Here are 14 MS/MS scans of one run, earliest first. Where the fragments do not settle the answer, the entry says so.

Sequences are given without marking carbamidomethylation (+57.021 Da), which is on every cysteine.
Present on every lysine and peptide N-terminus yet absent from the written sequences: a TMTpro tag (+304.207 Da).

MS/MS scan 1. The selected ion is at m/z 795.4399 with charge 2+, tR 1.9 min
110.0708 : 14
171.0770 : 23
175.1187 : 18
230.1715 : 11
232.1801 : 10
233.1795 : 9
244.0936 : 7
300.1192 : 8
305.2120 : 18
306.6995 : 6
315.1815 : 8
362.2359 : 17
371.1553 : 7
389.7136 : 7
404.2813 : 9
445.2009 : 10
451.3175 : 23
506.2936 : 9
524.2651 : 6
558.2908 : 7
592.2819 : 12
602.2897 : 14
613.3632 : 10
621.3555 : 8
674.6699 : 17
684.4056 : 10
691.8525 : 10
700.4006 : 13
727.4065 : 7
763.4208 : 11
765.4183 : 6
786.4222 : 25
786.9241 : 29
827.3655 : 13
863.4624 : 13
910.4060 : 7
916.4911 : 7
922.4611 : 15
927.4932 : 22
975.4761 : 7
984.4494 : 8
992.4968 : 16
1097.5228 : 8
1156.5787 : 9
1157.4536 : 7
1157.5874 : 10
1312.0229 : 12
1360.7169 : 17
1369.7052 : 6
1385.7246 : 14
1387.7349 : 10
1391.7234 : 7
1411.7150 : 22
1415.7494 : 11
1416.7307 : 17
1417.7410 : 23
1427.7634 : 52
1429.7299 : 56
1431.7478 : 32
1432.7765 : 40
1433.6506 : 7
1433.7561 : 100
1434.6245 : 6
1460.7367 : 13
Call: SDRAEEFK - 60%; anything else - 40%
Peak assignments:
451.32  y1
927.49  y5
863.46  b5
992.50  b6
975.48  b6-NH3
786.42  parent-H2O^2
786.92  parent-NH3^2
305.21  intact tag

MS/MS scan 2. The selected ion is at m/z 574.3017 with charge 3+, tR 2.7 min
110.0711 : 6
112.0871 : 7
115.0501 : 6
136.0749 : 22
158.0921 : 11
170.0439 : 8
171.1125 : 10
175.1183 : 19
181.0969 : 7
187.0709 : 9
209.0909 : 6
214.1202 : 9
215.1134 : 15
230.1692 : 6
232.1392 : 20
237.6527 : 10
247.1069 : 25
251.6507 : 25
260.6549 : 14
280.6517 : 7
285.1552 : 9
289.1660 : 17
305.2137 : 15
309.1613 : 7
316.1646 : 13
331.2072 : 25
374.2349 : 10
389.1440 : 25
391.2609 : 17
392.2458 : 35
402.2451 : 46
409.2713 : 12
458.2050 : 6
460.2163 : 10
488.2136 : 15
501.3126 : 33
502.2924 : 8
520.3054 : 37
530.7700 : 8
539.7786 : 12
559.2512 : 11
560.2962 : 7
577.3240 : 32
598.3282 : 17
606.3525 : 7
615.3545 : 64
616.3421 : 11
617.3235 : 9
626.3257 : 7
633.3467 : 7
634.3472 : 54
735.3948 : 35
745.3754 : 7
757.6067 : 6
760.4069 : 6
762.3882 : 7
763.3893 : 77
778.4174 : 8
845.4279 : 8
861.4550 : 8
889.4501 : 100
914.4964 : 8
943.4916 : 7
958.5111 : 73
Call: SQGGEPT[Dehydrated]YNVAVGR - 90%
Formula: C68[13C]7H118N20[15N]2O24 | Share of listed intensity explained: 66% | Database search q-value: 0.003 | Protein's organism: Homo sapiens | Order not fixed by the main ion series: none
Peak assignments:
175.12  y1
232.14  y2
331.21  y3
402.25  y4
501.31  y5
615.35  y6
778.42  y7
861.46  y8
958.51  y9
392.25  b1
520.31  b2
577.32  b3
634.35  b4
763.39  b5
158.09  y1-NH3
215.11  y2-NH3
598.33  y6-NH3
502.29  b2-H2O
560.30  b3-NH3
616.34  b4-H2O
617.32  b4-NH3
745.38  b5-H2O
606.35  a4
735.39  a5
115.05  internal GG
171.11  internal VA
181.10  internal PT[Dehydrated]
187.07  internal GE
247.11  internal T[Dehydrated]Y
285.16  internal NVA
458.21  internal PT[Dehydrated]YN
460.22  internal T[Dehydrated]YNV
112.09  Imm-R-NH3
136.07  Imm-Y
305.21  intact tag

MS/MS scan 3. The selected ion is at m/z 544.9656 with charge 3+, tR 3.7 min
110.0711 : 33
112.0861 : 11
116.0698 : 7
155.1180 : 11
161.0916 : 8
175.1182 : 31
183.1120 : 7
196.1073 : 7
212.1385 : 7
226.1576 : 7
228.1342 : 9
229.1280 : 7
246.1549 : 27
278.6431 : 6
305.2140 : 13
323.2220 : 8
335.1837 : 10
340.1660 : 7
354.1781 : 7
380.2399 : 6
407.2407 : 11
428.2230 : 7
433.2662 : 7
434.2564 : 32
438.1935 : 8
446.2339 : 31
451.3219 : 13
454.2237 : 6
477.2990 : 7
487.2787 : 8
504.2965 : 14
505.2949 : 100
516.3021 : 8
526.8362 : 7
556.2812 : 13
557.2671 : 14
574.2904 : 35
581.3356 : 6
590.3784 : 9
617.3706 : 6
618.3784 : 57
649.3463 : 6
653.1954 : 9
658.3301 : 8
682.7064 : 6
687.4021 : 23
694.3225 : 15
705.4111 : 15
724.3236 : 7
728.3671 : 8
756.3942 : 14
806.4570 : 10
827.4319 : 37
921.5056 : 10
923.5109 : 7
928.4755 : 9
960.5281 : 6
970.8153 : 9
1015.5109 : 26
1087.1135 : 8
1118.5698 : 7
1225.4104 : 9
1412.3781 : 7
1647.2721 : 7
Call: EALSTAT[Dehydrated]VQAAER - 85%; anything else - 15%
Formula: C63[13C]7H118N18[15N]2O24 | Share of listed intensity explained: 61% | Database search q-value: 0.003 | Protein's organism: Homo sapiens | Order not fixed by the main ion series: A10-E12
Peak assignments:
175.12  y1
446.23  y4
574.29  y5
756.39  y7
827.43  y8
928.48  y9
1015.51  y10
434.26  b1
505.29  b2
618.38  b3
705.41  b4
806.46  b5
960.53  b7
428.22  y4-H2O
556.28  y5-H2O
557.27  y5-NH3
278.64  y5-H2O^2
487.28  b2-H2O
687.40  b4-H2O
477.30  a2
590.38  a3
155.12  internal T[Dehydrated]V-CO
183.11  internal T[Dehydrated]V
228.13  internal VQ
112.09  Imm-R-NH3
305.21  intact tag

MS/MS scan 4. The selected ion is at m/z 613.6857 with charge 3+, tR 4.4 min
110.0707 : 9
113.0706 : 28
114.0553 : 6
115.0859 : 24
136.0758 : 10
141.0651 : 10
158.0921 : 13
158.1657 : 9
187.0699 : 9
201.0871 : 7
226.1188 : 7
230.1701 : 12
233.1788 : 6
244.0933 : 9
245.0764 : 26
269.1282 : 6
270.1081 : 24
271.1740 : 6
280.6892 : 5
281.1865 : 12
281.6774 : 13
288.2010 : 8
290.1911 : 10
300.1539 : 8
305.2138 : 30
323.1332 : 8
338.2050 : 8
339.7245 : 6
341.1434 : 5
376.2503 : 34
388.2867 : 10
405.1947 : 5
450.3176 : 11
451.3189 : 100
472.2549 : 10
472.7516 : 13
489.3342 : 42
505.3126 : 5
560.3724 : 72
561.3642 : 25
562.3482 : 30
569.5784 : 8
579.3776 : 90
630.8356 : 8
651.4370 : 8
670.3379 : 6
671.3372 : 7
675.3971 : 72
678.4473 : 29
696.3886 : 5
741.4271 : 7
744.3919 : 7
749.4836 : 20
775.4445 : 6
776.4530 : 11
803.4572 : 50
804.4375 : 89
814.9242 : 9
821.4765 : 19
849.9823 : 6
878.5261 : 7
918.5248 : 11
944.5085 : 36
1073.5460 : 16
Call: ALADEREAVQK via the M+1 peak - 90%
Formula: C67[13C]14H138N18[15N]4O25 | Share of listed intensity explained: 60% | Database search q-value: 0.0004 | Order not fixed by the main ion series: none
Peak assignments:
451.32  y1
579.38  y2
290.19  y2^2
678.45  y3
339.72  y3^2
749.48  y4
878.53  y5
376.25  b1
489.33  b2
560.37  b3
675.40  b4
804.44  b5
561.36  y2-H2O
562.35  y2-NH3
281.68  y2-NH3^2
472.25  b6-NH3^2
187.07  internal AD
201.09  internal EA
245.08  internal DE
300.15  internal LAD
305.21  intact tag

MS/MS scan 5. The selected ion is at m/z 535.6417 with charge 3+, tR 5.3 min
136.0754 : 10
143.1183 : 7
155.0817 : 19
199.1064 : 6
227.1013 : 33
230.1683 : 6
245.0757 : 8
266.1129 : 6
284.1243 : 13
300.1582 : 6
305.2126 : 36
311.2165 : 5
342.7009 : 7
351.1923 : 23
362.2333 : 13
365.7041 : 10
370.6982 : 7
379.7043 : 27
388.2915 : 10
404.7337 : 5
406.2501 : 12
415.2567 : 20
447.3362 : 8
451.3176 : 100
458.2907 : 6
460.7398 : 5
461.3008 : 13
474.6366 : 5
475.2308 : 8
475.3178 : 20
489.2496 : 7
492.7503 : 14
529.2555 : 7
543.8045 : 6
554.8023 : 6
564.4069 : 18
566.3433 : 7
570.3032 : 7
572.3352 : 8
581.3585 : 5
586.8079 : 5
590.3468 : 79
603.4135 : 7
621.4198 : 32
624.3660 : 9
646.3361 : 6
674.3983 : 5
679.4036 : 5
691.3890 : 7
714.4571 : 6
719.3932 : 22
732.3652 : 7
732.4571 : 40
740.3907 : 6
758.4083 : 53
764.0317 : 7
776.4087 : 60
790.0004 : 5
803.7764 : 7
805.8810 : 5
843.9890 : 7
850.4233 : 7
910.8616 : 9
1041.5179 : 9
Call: none found

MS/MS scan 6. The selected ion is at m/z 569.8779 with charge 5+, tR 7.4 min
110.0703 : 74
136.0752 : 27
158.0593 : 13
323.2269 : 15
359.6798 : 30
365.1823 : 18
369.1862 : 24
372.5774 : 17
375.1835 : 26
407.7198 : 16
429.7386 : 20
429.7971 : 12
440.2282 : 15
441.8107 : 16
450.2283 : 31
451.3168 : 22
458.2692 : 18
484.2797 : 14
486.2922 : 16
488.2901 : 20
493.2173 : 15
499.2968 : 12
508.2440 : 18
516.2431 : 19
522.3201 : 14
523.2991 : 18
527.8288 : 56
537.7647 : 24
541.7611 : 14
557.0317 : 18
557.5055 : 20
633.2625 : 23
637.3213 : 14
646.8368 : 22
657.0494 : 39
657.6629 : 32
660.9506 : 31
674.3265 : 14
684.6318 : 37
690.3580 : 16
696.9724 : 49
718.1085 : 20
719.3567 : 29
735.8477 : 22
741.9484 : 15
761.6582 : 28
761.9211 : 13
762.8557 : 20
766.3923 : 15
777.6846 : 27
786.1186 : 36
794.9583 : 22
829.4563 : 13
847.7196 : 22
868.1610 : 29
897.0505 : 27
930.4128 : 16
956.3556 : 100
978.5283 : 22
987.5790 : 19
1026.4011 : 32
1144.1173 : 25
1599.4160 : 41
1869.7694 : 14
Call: none found

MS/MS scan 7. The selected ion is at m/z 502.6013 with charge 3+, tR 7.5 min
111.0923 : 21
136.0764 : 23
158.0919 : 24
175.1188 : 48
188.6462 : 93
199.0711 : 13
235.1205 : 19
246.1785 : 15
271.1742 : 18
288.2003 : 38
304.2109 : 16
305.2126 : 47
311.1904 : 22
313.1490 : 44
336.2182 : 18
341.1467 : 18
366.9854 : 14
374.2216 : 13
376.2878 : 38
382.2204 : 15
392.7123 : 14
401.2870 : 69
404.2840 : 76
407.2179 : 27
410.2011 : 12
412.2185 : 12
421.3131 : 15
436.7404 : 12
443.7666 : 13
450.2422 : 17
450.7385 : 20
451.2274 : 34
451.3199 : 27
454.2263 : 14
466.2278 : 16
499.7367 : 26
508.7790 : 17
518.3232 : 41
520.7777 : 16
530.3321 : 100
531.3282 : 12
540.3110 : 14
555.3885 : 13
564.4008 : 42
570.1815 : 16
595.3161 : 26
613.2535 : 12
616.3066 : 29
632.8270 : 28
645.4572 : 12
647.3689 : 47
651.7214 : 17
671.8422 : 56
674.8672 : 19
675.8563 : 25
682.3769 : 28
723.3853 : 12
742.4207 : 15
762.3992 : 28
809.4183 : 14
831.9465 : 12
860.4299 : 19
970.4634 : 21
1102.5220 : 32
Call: VNEDT[Dehydrated]MELIR - 40%; VNEDT[Dehydrated]MELLR - 40%; anything else - 20%
These differ only by I and L, which have the same mass.
Peak assignments for the first candidate:
175.12  y1
288.20  y2
401.29  y3
530.33  y4
1102.52  y9
404.28  b1
518.32  b2
647.37  b3
762.40  b4
158.09  y1-NH3
271.17  y2-NH3
970.46  y8-H2O
376.29  a1
305.21  intact tag

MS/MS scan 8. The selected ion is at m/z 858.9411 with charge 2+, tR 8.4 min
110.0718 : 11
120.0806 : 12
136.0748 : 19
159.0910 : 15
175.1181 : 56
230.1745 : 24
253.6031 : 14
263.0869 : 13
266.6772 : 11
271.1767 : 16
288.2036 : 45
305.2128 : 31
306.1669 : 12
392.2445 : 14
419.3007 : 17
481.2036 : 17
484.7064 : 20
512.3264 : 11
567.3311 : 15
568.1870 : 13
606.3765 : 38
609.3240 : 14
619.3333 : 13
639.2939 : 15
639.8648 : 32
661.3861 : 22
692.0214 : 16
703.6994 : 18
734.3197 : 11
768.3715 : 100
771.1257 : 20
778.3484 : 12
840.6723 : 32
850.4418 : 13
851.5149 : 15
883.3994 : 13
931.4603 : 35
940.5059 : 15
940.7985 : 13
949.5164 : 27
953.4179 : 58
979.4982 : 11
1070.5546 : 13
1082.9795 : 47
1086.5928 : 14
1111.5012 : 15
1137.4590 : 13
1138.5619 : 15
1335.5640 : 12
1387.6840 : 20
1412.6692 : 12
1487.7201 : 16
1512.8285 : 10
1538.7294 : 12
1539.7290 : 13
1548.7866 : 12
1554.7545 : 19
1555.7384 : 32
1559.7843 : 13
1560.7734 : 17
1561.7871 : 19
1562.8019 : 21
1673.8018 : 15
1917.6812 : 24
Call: STLVEDYGMELR - 99%
Formula: C68[13C]7H122N16[15N]2O25S | Share of listed intensity explained: 29% | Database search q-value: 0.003 | Protein's organism: Homo sapiens | Order not fixed by the main ion series: T2-L3, V4-E5, Y7-E10
Peak assignments:
175.12  y1
288.20  y2
768.37  y6
883.40  y7
1111.50  y9
392.24  b1
606.38  b3
949.52  b6
271.18  y2-NH3
850.44  parent-NH3^2
136.07  Imm-Y
305.21  intact tag

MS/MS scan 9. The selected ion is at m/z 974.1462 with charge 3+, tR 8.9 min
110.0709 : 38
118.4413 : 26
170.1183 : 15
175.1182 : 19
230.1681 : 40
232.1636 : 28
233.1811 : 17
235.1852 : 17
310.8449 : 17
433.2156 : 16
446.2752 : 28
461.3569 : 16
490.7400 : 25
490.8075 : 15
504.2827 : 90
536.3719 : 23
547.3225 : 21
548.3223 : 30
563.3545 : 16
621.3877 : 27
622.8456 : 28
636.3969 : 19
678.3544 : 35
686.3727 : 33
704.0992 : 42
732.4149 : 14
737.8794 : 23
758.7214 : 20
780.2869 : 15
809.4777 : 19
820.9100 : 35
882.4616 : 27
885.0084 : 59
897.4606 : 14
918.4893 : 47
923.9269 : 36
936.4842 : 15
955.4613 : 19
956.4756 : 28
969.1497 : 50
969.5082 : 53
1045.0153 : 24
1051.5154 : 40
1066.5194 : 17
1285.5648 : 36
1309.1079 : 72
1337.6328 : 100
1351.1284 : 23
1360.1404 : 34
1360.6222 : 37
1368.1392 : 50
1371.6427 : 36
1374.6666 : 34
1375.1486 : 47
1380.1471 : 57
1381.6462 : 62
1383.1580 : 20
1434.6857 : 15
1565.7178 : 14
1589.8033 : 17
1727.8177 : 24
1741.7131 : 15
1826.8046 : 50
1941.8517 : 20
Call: AGKDDMEMCELNLEETGLTR - 90%
Formula: C108[13C]14H204N28[15N]4O43S3 | Share of listed intensity explained: 11% | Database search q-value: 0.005 | Protein's organism: Homo sapiens | Order not fixed by the main ion series: A1-D4, M6-E7, C9-N12, L13-E15, G17-T19
Peak assignments:
175.12  y1
446.28  y4
547.32  y5
918.49  y8
1434.69  y12
1565.72  y13
490.81  b4^2
548.32  b5^2
678.35  b7^2

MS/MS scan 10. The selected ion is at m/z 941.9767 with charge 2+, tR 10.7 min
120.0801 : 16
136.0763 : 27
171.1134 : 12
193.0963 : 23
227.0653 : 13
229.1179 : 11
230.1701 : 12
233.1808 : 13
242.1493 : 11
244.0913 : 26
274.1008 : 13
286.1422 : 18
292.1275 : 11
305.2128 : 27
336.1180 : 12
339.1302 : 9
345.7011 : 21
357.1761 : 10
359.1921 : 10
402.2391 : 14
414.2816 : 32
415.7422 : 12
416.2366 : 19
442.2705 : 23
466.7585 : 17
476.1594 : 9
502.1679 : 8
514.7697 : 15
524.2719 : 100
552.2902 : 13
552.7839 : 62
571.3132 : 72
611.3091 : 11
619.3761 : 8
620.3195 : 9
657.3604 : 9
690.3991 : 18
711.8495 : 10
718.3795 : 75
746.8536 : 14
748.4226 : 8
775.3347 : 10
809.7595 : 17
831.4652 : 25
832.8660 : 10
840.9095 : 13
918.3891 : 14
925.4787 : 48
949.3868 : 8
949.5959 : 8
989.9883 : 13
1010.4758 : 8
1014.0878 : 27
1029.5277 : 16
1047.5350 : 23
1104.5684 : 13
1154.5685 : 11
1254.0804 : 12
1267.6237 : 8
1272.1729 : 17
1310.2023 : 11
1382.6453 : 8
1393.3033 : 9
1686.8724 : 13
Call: HEFLTDGYQDLGAI - 99%
Formula: C79[13C]7H128N18[15N]2O27 | Share of listed intensity explained: 39% | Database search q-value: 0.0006 | Protein's organism: Homo sapiens | Order not fixed by the main ion series: T5-D6, Q9-G12, A13-I14
Peak assignments:
442.27  b1
571.31  b2
718.38  b3
831.47  b4
1047.54  b6
1104.57  b7
552.78  b7^2
1267.62  b8
840.91  b12^2
242.15  y3-H2O
1029.53  b6-H2O
746.85  b10-H2O^2
274.10  internal TDG
336.12  internal DGY
357.18  internal QDL
120.08  Imm-F
136.08  Imm-Y
305.21  intact tag

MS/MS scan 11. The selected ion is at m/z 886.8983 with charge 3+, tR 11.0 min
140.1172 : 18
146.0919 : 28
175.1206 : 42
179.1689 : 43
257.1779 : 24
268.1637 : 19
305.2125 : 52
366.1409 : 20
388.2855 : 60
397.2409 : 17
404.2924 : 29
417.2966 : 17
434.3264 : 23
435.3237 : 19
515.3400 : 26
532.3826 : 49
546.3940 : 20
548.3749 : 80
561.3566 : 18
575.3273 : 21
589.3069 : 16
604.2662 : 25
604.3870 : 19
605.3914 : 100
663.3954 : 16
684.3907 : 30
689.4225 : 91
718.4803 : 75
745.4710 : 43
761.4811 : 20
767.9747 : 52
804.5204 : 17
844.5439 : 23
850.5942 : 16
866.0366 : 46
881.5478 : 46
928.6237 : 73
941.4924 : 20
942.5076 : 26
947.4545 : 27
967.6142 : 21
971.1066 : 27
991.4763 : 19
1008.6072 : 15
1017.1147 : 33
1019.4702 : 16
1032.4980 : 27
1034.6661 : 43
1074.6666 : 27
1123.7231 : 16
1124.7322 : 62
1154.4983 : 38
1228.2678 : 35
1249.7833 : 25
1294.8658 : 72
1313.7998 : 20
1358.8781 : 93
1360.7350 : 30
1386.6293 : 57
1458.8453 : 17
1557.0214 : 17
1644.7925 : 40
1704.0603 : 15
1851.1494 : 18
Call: LRN[Deamidated]VSNLKPVPLIGPK - 80%; anything else - 20%
Peak assignments:
548.37  y2
605.39  y3
718.48  y4
928.62  y6
1124.73  y8
1557.02  y9
689.42  b3
767.97  b8^2
866.04  b10^2
971.11  b12^2
546.39  a2
268.16  internal IGP
305.21  intact tag

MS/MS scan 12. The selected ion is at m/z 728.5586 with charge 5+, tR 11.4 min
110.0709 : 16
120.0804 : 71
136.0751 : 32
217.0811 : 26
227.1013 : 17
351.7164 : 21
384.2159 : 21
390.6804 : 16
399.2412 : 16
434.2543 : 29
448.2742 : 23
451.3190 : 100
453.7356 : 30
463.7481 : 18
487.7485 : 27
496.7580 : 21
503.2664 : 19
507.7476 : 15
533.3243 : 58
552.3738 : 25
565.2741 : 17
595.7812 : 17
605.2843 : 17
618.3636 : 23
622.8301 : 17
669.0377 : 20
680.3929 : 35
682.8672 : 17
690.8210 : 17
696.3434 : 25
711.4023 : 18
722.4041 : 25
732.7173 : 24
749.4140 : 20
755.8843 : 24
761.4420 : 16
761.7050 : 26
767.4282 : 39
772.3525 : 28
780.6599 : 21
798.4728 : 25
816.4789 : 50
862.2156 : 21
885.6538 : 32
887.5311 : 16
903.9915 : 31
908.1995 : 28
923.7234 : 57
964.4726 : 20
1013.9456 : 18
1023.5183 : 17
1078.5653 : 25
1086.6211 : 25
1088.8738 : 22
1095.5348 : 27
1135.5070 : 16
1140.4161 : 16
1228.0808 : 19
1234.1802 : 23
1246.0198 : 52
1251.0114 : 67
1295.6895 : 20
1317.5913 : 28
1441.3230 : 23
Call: EVFSSCSSEVVLSGDDEEYQ[Deamidated]RIYTTK via the M+1 peak - 80%; EVFSSCSSEVVLSGDDEEYQRIYTTK via the M+2 peak - 5%
Deamidation and a 13C precursor both add about 1 Da.
Protein's organism: Homo sapiens
Peak assignments for the first candidate:
451.32  y1
816.48  y4
434.25  b1
533.32  b2
680.39  b3
767.43  b4
1317.59  b9
798.47  y4-H2O
749.41  b4-H2O
120.08  Imm-F
136.08  Imm-Y

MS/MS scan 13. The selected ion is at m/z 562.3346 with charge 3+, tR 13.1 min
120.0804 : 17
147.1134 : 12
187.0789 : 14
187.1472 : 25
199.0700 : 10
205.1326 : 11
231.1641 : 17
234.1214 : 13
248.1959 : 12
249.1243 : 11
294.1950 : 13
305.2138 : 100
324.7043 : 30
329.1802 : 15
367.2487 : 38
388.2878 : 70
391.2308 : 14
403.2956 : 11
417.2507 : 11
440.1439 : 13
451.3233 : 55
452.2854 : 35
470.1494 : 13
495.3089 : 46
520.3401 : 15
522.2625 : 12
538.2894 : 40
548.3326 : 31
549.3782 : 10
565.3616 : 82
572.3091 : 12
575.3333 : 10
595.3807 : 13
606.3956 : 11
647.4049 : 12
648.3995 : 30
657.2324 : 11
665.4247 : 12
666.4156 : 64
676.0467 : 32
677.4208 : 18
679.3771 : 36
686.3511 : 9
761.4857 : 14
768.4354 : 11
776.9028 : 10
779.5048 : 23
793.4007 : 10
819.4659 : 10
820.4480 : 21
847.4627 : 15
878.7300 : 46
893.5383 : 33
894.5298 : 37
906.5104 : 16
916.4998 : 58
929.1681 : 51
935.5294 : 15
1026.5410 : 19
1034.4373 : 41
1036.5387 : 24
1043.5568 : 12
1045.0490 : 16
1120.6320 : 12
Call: FLTINIMN[Ammonia-loss]K - 75%; anything else - 25%
Peak assignments:
451.32  y1
548.33  y2
679.38  y3
906.51  y5
1120.63  y7
452.29  b1
565.36  b2
666.42  b3
779.50  b4
893.54  b5
648.40  b3-H2O
761.49  b4-H2O
329.18  internal TIN
120.08  Imm-F
305.21  intact tag

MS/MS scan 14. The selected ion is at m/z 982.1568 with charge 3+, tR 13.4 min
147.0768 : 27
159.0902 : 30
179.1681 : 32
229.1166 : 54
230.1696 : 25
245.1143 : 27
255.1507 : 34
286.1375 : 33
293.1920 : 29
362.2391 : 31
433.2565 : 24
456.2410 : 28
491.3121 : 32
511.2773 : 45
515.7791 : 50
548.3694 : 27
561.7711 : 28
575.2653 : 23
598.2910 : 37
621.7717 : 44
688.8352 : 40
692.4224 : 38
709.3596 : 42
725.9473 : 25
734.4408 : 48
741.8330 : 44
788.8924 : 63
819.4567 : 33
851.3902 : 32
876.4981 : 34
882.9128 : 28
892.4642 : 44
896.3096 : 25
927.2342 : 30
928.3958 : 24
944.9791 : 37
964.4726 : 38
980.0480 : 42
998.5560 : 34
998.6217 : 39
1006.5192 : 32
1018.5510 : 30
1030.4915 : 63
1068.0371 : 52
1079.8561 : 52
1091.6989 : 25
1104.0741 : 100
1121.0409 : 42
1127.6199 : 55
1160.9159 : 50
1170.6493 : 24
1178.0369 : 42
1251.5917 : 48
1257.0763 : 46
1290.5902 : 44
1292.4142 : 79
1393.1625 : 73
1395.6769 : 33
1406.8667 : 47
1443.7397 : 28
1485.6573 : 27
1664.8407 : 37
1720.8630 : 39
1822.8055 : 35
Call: SVVDSLDIESMTIEDEYSGPK with a sodium ion in place of a proton (+21.982 Da) (unlocalised) - 40%; anything else - 60%
Peak assignments:
548.37  y2
692.42  y4
1178.04  y18^2
491.31  b2

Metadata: Organism: Homo sapiens. Enzymatic digestion was performed using trypsin. Peptides were fragmented with HCD and the spectra were recorded on Orbitrap Astral.